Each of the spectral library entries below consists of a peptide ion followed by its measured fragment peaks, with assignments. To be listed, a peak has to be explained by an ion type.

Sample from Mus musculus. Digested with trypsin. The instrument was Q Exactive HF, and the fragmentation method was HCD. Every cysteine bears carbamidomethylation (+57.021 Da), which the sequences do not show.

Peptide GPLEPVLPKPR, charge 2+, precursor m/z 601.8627
127.086 28 a2
155.081 51 b2
175.118 33 y1
240.170 6 a3
250.155 8 b3-H2O
268.164 27 b3
369.211 4 a4
397.204 9 b4
497.318 25 y4
573.356 4 y10^2
806.521 100 y7
935.566 14 y8
1048.644 6 y9
Confidence: 0.99